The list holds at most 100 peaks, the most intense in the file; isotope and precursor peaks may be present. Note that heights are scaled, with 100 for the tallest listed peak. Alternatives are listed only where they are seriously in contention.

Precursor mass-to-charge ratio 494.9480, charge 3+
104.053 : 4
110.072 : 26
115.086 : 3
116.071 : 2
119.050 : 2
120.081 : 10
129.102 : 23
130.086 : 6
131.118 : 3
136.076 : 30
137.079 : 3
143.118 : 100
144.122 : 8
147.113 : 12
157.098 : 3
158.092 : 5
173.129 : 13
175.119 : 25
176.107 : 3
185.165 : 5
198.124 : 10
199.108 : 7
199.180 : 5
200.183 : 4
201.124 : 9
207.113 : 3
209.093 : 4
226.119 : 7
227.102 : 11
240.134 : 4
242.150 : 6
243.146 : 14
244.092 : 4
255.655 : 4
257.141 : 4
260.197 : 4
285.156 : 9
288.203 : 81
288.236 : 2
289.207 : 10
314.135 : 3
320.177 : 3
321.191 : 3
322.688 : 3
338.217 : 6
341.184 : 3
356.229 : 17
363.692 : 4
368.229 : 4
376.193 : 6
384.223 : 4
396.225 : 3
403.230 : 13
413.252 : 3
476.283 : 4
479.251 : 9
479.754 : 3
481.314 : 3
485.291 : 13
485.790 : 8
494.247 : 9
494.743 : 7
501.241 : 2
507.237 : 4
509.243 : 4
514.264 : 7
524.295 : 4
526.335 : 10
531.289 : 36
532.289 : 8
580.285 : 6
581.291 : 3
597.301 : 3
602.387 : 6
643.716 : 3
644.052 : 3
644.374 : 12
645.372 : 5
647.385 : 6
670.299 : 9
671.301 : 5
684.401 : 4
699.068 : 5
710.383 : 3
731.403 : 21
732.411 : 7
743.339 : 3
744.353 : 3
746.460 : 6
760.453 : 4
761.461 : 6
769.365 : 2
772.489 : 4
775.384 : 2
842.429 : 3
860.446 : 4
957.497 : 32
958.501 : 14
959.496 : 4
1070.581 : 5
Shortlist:
* (+57.02)-INKLPESLQDIR (70%)
Neutral mass: 1481.822 Da
Peaks accounted for: 143.118 is a1+; 144.122 is a1+ M+1; 158.092 is y1-NH3+; 173.129 is int. SL-CO; 175.119 is y1+; 198.124 is b3-H2O++; 199.108 is int. PE-CO; 201.124 is int. SL; 209.093 is int. PE-H2O; 227.102 is int. PE; 242.150 is int. LQ; 243.146 is int. NK; 244.092 is int. QD; 257.141 is y4-H2O++; 285.156 is b2+; 288.203 is y2+; 289.207 is y2+ M+1; 314.135 is int. PES; 322.688 is y5++; 356.229 is int. NKL; 396.225 is b3-NH3+; 403.230 is y3+; 413.252 is b3+; 479.251 is y8++; 479.754 is y8++ M+1; 514.264 is y4-NH3+; 526.335 is b4+; 531.289 is y4+; 532.289 is y4+ M+1; 644.374 is y5+; 645.372 is y5+ M+1; 670.299 is int. PESLQD; 671.301 is int. PESLQD M+1; 731.403 is y6+; 732.411 is y6+ M+1; 842.429 is y7-H2O+; 860.446 is y7+; 957.497 is y8+; 958.501 is y8+ M+1; 959.496 is y8+ M+2; 1070.581 is y9+

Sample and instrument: Species: Nematostella vectensis. Proteins were subjected to digestion with trypsin. Measured on Q Exactive (HCD).